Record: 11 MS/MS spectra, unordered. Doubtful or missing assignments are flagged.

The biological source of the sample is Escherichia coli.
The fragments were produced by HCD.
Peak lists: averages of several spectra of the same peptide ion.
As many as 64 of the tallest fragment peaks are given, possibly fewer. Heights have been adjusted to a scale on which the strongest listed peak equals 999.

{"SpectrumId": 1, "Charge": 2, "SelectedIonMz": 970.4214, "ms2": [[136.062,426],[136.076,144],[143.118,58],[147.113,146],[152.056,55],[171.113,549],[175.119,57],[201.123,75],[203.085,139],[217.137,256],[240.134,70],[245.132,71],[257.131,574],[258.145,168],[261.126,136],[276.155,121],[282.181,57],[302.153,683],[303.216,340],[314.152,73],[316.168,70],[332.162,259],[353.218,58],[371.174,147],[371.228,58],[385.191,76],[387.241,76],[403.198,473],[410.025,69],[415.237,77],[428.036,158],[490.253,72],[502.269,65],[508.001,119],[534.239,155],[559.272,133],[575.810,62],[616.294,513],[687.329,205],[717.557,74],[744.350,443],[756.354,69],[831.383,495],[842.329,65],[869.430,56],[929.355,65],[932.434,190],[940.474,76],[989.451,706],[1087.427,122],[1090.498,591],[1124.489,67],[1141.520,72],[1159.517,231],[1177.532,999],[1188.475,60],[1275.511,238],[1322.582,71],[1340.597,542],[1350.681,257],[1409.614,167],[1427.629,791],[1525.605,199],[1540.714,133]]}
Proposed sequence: VAMLSYSTGTSGAGS(+79.97)DVEK, 99%
From protein: Phosphate acetyltransferase (pta, P0A9M8) | Protein's organism: Escherichia coli
Fragment ions:
| m/z | ion |
|---|---|
| 136.076 | imm. Y |
| 143.118 | a2 |
| 147.113 | y1 |
| 171.113 | b2 |
| 201.123 | LS internal |
| 203.085 | AM internal |
| 217.137 | ML-CO internal |
| 245.132 | ML internal |
| 258.145 | y2-H2O |
| 276.155 | y2 |
| 302.153 | b3 |
| 314.152 | MLS-H2O internal |
| 316.168 | AML internal |
| 332.162 | MLS internal |
| 387.241 | a4 |
| 403.198 | AMLS internal |
| 415.237 | b4 |
| 490.253 | y4 |
| 502.269 | b5 |
| 559.272 | y5-H3PO4 |
| 616.294 | y6-H3PO4 |
| 687.329 | y7-H3PO4 |
| 744.350 | y8-H3PO4 |
| 831.383 | y9-H3PO4 |
| 842.329 | y8 |
| 929.355 | y9 |
| 932.434 | y10-H3PO4 |
| 989.451 | y11-H3PO4 |
| 1087.427 | y11 |
| 1090.498 | y12-H3PO4 |
| 1177.532 | y13-H3PO4 |
| 1188.475 | y12 |
| 1275.511 | y13 |
| 1340.597 | y14-H3PO4 |
| 1427.629 | y15-H3PO4 |
| 1525.605 | y15 |
| 1540.714 | y16-H3PO4 |

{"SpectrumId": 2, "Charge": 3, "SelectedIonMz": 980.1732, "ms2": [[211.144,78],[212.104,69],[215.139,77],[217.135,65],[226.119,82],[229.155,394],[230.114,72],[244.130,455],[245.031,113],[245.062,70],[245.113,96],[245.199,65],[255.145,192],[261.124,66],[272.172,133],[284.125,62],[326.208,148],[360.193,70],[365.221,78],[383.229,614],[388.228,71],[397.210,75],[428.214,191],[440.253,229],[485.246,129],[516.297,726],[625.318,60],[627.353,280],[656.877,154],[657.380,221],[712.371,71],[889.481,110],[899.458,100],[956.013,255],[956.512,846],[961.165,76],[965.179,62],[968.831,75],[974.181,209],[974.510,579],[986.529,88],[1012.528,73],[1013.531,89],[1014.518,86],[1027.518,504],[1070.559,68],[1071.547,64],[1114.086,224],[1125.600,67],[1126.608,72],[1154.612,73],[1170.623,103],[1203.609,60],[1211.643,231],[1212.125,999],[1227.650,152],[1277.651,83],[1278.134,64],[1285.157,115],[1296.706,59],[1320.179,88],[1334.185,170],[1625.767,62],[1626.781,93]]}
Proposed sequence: VNRDNISLDLGNN(+0.98)AEAVILREDMLPR, 55% or VNRDNISLDLGN(+0.98)NAEAVILREDMLPR, 30%
From protein: Transcription termination/antitermination protein NusA (nusA, P0AFF6) | Protein's organism: Escherichia coli
Fragment ions under the best match:
| m/z | ion |
|---|---|
| 211.144 | LP internal |
| 255.145 | y2-NH3 |
| 272.172 | y2 |
| 485.246 | b4 |
| 516.297 | y4 |
| 656.877 | y11^2+ |
| 657.380 | y11^2+ isotope |
| 712.371 | b6 |
| 899.458 | y7-NH3 |
| 956.512 | y17^2+ |
| 974.181 | p-H2O^3+ |
| 974.510 | p-NH3^3+ |
| 1012.528 | y8-NH3 |
| 1013.531 | y8-NH3 isotope |
| 1014.518 | y8-NH3 2nd isotope |
| 1027.518 | b9 |
| 1070.559 | y19^2+ |
| 1114.086 | y20^2+ |
| 1125.600 | y9-NH3 |
| 1126.608 | y9-NH3 isotope |
| 1154.612 | b21^2+ |
| 1170.623 | y21^2+ |
| 1203.609 | b22-NH3^2+ |
| 1212.125 | b22^2+ |
| 1227.650 | y22^2+ |
| 1277.651 | b23^2+ |
| 1278.134 | b23^2+ isotope |
| 1285.157 | y23^2+ |
| 1334.185 | b24^2+ |
| 1626.781 | b15 |

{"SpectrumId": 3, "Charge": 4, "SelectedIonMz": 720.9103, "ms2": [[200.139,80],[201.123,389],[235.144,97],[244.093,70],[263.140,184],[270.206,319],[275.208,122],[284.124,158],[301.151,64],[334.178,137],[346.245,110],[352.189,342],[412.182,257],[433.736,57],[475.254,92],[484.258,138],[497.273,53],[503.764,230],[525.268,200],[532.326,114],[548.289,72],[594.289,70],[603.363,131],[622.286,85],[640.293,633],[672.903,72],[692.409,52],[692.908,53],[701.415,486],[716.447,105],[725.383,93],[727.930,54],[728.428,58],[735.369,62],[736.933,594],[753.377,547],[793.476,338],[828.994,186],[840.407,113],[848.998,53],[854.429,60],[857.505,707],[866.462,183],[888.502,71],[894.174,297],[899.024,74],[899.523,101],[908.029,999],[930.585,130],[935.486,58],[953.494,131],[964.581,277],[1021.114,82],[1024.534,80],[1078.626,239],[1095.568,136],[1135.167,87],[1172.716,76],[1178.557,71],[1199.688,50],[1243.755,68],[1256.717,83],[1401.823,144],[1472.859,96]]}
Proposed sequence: VTPADQIDIITGALAGTANKTLLAWAKK, 99%
From protein: Acetylglutamate kinase (argB, P0A6C8) | Protein's organism: Escherichia coli
Fragment ions:
| m/z | ion |
|---|---|
| 200.139 | AK internal |
| 201.123 | b2 |
| 244.093 | DQ internal |
| 275.208 | y2 |
| 284.124 | PAD internal |
| 301.151 | AGTA internal |
| 346.245 | y3 |
| 412.182 | PADQ internal |
| 525.268 | PADQI internal |
| 532.326 | y4 |
| 594.289 | b6-H2O |
| 603.363 | y5 |
| 640.293 | PADQID internal |
| 672.903 | y12^2+ |
| 692.409 | y13-H2O^2+ |
| 692.908 | y13-NH3^2+ |
| 701.415 | y13^2+ |
| 716.447 | y6 |
| 725.383 | b7 |
| 727.930 | y14-H2O^2+ |
| 728.428 | y14-H2O^2+ isotope |
| 736.933 | y14^2+ |
| 793.476 | y15^2+ |
| 828.994 | y16^2+ |
| 840.407 | b8 |
| 848.998 | y17-NH3^2+ |
| 857.505 | y17^2+ |
| 894.174 | y26^3+ |
| 899.024 | y18-H2O^2+ |
| 899.523 | y18-NH3^2+ |
| 908.029 | y18^2+ |
| 930.585 | y8 |
| 935.486 | b9-H2O |
| 953.494 | b9 |
| 1021.114 | y20^2+ |
| 1078.626 | y21^2+ |
| 1135.167 | y22^2+ |
| 1172.716 | y10 |
| 1243.755 | y11 |
| 1256.717 | y24^2+ |
| 1401.823 | y13 |
| 1472.859 | y14 |

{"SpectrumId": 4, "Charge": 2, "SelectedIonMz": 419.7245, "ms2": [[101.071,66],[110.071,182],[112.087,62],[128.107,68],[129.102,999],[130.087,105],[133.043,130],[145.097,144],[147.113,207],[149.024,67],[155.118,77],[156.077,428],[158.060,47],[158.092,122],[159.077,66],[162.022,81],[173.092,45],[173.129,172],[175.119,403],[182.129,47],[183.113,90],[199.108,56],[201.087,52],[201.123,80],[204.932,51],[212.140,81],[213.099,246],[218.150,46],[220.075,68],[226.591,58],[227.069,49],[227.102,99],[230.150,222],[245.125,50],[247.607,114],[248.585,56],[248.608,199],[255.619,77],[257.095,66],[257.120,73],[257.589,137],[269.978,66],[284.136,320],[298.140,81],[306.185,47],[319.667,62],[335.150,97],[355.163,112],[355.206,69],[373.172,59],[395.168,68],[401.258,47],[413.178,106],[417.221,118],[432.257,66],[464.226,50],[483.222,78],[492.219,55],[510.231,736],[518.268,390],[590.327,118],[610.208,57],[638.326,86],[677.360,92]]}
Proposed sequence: VTKPEAGH, 99%
From protein: Large ribosomal subunit protein uL3 (rplC, P60438) | Protein's organism: Escherichia coli
Fragment ions:
| m/z | ion |
|---|---|
| 110.071 | imm. H |
| 156.077 | y1 |
| 173.129 | a2 |
| 183.113 | b2-H2O |
| 201.123 | b2 |
| 213.099 | y2 |
| 255.619 | y5^2+ |
| 284.136 | y3 |
| 298.140 | PEA internal |
| 319.667 | y6^2+ |
| 355.163 | PEAG internal |
| 395.168 | y4-H2O |
| 413.178 | y4 |
| 492.219 | y5-H2O |
| 510.231 | y5 |
| 638.326 | y6 |

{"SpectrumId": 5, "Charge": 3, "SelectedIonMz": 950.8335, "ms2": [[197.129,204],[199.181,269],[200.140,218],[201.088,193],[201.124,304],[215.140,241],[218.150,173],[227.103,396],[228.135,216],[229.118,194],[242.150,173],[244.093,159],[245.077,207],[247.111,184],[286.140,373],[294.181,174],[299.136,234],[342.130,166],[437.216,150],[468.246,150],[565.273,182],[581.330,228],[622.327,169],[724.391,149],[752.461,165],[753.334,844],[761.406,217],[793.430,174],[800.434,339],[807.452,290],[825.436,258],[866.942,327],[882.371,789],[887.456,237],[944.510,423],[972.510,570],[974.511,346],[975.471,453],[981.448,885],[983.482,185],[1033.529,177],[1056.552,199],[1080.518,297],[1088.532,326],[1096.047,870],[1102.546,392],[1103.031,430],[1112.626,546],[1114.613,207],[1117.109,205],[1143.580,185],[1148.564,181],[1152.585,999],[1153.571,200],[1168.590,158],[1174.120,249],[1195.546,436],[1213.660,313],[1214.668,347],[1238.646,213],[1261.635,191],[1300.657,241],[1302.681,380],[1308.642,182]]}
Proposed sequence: VM(+15.99)EEILALRHELAQLLGFENYAFK, 90%
From protein: Oligopeptidase A (prlC, P27298) | Protein's organism: Escherichia coli
Fragment ions:
| m/z | ion |
|---|---|
| 247.111 | b2 |
| 294.181 | y2 |
| 761.406 | b13^2+ |
| 825.436 | b14^2+ |
| 1088.532 | y9 |
| 1117.109 | y19^2+ |
| 1302.681 | y22^2+ |

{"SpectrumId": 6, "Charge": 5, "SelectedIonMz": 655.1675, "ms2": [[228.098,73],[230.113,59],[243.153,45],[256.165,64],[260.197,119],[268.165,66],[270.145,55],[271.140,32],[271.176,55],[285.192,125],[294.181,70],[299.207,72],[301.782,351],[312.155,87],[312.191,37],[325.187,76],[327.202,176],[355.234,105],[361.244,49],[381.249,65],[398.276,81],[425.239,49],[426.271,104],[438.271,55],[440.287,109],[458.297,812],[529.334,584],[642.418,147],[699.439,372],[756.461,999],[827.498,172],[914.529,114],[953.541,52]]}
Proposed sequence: VAAALGATLLLEHC(+57.02)KPDVIINTGSAGGLAPTLK, 90%
From protein: 5'-methylthioadenosine/S-adenosylhomocysteine nucleosidase (mtnN, P0AF12) | Protein's organism: Escherichia coli
Fragment ions:
| m/z | ion |
|---|---|
| 230.113 | GAT internal |
| 256.165 | y5-H2O^2+ |
| 260.197 | y2 |
| 270.145 | APT internal |
| 294.181 | PTL-H2O internal |
| 312.155 | PDV internal |
| 312.191 | PTL internal |
| 327.202 | AAAL internal |
| 361.244 | y3 |
| 398.276 | a5 |
| 425.239 | PDVI internal |
| 426.271 | b5 |
| 440.287 | y4-H2O |
| 458.297 | y4 |
| 529.334 | y5 |
| 642.418 | y6 |
| 699.439 | y7 |
| 756.461 | y8 |
| 827.498 | y9 |
| 914.529 | y10 |
| 953.541 | y11-H2O |

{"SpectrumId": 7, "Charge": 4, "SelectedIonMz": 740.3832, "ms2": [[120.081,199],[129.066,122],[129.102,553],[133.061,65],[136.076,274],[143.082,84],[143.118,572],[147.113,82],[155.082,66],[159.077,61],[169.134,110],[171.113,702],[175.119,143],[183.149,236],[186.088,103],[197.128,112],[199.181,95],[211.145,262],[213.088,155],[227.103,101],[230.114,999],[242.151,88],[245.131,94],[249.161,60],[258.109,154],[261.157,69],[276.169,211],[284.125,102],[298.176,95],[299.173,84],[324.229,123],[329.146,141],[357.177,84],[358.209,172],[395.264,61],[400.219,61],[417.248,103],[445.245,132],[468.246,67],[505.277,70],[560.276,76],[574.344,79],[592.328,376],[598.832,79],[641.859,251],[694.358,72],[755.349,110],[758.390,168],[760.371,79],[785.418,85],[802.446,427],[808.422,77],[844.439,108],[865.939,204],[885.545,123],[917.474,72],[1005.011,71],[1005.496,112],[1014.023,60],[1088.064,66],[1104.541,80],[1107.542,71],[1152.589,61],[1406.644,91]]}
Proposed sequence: VAAGEPLLAQQHIEGHYQVDPSLFKPN, 90%
From protein: LexA repressor (lexA, P0A7C2) | Protein's organism: Escherichia coli
Fragment ions:
| m/z | ion |
|---|---|
| 120.081 | imm. F |
| 129.066 | AG internal |
| 133.061 | y1 |
| 136.076 | imm. Y |
| 143.082 | AA internal |
| 143.118 | a2 |
| 171.113 | b2 |
| 183.149 | PL-CO internal |
| 211.145 | PL internal |
| 213.088 | y2-NH3 |
| 227.103 | EP internal |
| 230.114 | y2 |
| 242.151 | b3 |
| 258.109 | AGE internal |
| 261.157 | LF internal |
| 276.169 | FK internal |
| 284.125 | GEP internal |
| 298.176 | PSL internal |
| 299.173 | b4 |
| 324.229 | PLL internal |
| 329.146 | AAGE internal |
| 358.209 | y3 |
| 395.264 | PLLA internal |
| 445.245 | PSLF internal |
| 505.277 | y4 |
| 785.418 | y7-NH3 |
| 802.446 | y7 |
| 844.439 | y22^3+ |
| 917.474 | y8 |
| 1104.541 | y19^2+ |

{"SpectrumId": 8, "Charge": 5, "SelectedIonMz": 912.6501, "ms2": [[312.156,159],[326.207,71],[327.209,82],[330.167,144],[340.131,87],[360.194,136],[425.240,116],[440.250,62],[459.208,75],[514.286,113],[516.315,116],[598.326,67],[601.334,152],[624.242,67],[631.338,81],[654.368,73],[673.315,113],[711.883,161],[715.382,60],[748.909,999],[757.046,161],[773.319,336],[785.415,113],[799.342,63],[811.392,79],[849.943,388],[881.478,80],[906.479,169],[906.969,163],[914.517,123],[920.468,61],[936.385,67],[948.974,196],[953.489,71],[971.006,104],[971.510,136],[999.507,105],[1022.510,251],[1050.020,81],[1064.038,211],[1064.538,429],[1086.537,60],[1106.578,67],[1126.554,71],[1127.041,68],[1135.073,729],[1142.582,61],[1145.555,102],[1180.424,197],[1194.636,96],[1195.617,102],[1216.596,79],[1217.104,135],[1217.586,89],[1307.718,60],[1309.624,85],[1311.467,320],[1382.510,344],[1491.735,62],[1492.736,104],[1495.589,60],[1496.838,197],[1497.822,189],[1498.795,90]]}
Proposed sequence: VKPIRDEDGLAIDFEIEGEYPQFGN(+0.98)NDPRVDDLAVDLVER, 35% or VKPIRDEDGLAIDFEIEGEYPQFGNN(+0.98)DPRVDDLAVDLVER, 30% or VKPIRDEDGLAIDFEIEGEYPQ(+0.98)FGNNDPRVDDLAVDLVER, 25%
From protein: Formate acetyltransferase 1 (pflB, P09373) | Protein's organism: Escherichia coli
Fragment ions under the best match:
| m/z | ion |
|---|---|
| 516.315 | y4 |
| 631.338 | y5 |
| 654.368 | b12^2+ |
| 711.883 | b13^2+ |
| 748.909 | y13^2+ |
| 785.415 | b14^2+ |
| 849.943 | b15^2+ |
| 906.479 | b16^2+ |
| 906.969 | b16^2+ isotope |
| 914.517 | y8 |
| 953.489 | b8 |
| 971.006 | b17^2+ |
| 971.510 | b17^2+ isotope |
| 999.507 | b18^2+ |
| 1064.038 | b19^2+ |
| 1064.538 | b19^2+ isotope |
| 1106.578 | b10-NH3 |
| 1126.554 | y10-H2O |
| 1127.041 | y20-NH3^2+ |
| 1145.555 | b20^2+ |
| 1194.636 | b11 |
| 1217.104 | y21^2+ |
| 1217.586 | y21^2+ isotope |
| 1307.718 | b12 |
| 1496.838 | y13 |
| 1497.822 | y13 isotope |

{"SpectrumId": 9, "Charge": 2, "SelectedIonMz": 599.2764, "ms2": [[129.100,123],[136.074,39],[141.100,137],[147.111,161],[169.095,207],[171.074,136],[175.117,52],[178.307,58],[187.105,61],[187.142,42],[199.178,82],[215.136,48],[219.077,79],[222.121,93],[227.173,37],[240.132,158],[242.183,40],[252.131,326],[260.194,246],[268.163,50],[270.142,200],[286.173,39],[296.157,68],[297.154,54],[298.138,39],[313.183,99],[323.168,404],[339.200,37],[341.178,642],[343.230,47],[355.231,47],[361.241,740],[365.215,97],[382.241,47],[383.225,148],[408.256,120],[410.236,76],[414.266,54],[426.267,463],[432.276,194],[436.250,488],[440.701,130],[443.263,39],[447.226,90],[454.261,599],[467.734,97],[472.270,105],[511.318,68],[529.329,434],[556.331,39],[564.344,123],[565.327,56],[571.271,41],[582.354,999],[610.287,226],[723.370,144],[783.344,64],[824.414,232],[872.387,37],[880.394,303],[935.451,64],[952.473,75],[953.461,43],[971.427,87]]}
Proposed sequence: VSMPSTDAFDK, 90%
From protein: Transketolase 1 (tktA, P27302) | Protein's organism: Escherichia coli
Fragment ions:
| m/z | ion |
|---|---|
| 129.100 | y1-H2O |
| 147.111 | y1 |
| 169.095 | b2-H2O |
| 187.105 | b2 |
| 298.138 | y5^2+ |
| 440.701 | y8^2+ |
| 783.344 | y7 |
| 880.394 | y8 |

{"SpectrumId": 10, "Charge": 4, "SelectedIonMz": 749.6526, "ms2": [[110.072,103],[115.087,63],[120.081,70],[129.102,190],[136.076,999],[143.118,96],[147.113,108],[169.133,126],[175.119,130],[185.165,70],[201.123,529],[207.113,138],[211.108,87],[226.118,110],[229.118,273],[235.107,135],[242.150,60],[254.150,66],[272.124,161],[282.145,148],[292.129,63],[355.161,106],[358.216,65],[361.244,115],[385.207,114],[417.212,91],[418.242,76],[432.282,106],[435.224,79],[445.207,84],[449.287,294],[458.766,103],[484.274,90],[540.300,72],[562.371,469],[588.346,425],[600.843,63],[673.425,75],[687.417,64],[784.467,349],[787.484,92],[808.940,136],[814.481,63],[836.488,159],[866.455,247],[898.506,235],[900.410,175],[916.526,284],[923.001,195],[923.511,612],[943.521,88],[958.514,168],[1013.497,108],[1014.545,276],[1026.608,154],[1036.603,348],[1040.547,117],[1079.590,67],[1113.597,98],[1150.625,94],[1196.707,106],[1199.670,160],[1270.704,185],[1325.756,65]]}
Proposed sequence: VLHVIPQEYAIDYQ(+0.98)EGIKNPVGLSGVR, 95%
From protein: Cell division protein FtsA (ftsA, P0ABH0) | Protein's organism: Escherichia coli
Fragment ions:
| m/z | ion |
|---|---|
| 110.072 | imm. H |
| 136.076 | imm. Y |
| 175.119 | y1 |
| 185.165 | a2 |
| 201.123 | LS internal |
| 207.113 | YA-CO internal |
| 226.118 | PQ internal |
| 229.118 | ID internal |
| 235.107 | YA internal |
| 254.150 | PVG internal |
| 355.161 | PQE internal |
| 418.242 | y4 |
| 449.287 | b4 |
| 458.766 | b8^2+ |
| 540.300 | b9^2+ |
| 562.371 | b5 |
| 588.346 | y6 |
| 687.417 | y7 |
| 784.467 | y8 |
| 787.484 | b7 |
| 898.506 | y9 |
| 916.526 | b8 |
| 1026.608 | y10 |
| 1040.547 | y19^2+ |
| 1079.590 | b9 |
| 1150.625 | b10 |
| 1196.707 | y12 |
| 1325.756 | y13 |

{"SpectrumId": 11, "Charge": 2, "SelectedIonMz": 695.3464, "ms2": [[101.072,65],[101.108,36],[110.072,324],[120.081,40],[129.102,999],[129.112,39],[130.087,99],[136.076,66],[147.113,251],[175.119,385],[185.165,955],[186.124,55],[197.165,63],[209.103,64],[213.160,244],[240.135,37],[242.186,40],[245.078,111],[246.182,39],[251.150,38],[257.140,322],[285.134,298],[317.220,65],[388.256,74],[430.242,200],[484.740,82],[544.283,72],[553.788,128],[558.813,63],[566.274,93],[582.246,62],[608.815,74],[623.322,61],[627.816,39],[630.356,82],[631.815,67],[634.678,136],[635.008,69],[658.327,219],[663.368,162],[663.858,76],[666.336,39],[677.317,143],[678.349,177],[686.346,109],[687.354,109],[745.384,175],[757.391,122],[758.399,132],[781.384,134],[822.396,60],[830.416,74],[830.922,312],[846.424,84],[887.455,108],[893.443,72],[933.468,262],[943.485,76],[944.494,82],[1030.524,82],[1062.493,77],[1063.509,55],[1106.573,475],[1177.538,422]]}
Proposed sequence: VIN(+0.98)ESTN(+0.98)QNAAVK, 90% or VIN(+0.98)ESTNQN(+0.98)AAVK, 5%
From protein: Protein translocase subunit SecF (secF, P0AG93) | Protein's organism: Escherichia coli
Fragment ions under the best match:
| m/z | ion |
|---|---|
| 101.072 | imm. Q |
| 101.108 | imm. K |
| 129.102 | y1-H2O |
| 130.087 | y1-NH3 |
| 147.113 | y1 |
| 185.165 | a2 |
| 213.160 | b2 |
| 246.182 | y2 |
| 317.220 | y3 |
| 388.256 | y4 |
| 630.356 | y6 |
| 686.346 | p-H2O^2+ |
| 745.384 | y7 |
| 846.424 | y8 |
| 933.468 | y9 |
| 1062.493 | y10 |
| 1063.509 | y10 isotope |
| 1177.538 | y11 |